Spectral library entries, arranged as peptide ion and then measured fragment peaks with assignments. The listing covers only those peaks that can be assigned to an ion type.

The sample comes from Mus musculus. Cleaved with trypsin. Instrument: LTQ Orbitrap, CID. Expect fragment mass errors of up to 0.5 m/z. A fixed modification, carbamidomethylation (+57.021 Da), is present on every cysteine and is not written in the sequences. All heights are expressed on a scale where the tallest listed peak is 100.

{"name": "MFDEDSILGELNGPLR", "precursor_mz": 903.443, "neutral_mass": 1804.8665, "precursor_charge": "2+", "data": [[1364.60, 41, "b12+"], [1283.75, 13, "y12+"], [1250.57, 21, "b11+"], [1232.74, 12, "b11-H2O+"], [1168.92, 24, "y11+"], [1137.55, 23, "b10+"], [1119.67, 14, "b10-H2O+"], [1081.95, 12, "y10+"], [968.71, 82, "y9+"], [951.61, 29, "b8+"], [894.43, 24, "parent-H2O++"], [855.64, 100, "y8+"], [838.61, 41, "b7+"], [820.53, 23, "b7-H2O+"], [707.31, 13, "b6-H2O+ or y13++"], [669.55, 20, "y6+"], [652.60, 14, "y6-NH3+"], [556.44, 25, "y5+"], [442.42, 30, "y4+"]]}
Match confidence: 0.99